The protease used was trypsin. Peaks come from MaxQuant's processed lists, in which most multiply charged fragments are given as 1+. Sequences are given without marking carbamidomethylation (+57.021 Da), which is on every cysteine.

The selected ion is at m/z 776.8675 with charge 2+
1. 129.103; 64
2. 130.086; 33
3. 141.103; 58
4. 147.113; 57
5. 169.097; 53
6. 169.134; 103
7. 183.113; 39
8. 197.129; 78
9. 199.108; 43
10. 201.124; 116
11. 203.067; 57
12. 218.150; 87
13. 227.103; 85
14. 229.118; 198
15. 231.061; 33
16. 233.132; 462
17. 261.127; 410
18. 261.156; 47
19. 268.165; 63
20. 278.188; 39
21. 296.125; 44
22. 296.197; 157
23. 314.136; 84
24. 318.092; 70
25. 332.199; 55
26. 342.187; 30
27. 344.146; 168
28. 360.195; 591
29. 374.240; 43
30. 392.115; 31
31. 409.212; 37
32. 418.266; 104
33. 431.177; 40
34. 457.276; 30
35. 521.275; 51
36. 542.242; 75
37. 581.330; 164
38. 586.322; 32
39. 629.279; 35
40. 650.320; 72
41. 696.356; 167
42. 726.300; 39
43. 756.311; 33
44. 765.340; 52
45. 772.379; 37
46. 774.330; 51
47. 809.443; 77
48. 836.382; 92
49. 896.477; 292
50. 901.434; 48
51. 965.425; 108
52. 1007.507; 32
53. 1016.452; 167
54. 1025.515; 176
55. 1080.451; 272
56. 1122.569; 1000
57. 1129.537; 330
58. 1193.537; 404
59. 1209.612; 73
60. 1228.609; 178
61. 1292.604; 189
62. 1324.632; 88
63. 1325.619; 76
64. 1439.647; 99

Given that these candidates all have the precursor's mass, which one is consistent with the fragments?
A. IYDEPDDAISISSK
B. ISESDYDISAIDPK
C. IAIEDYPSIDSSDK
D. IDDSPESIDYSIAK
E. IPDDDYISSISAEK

Answer: D
A count of matched b and y ions gives 2 for A, 3 for B, 2 for C, 15 for D and 2 for E.

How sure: strong, 90%
Peak assignments:
| m/z | ion |
|---|---|
| 1122.569 | y(10)+ |
| 896.477 | y(8)+ |
| 229.118 | b(2)+ |
| 1025.515 | y(9)+ |
| 344.146 | b(3)+ |
| 696.356 | y(6)+ |
| 581.330 | y(5)+ |
| 201.124 | a(2)+ |
| 418.266 | y(4)+ |
| 1439.647 | y(13)+ |
| 1324.632 | y(12)+ |
| 218.150 | y(2)+ |
| 314.136 | SPE internal |
| 809.443 | y(7)+ |
| 542.242 | PESID internal |
| 1209.612 | y(11)+ |
| 318.092 | DDS internal |
| 129.103 | y(1)-H2O+ |
| 147.113 | y(1)+ |
| 296.125 | SPE-H2O internal |
| 431.177 | b(4)+ |
| 726.300 | b(7)-H2O+ |
| 130.086 | y(1)-NH3+ |
| 1007.507 | y(9)-H2O+ |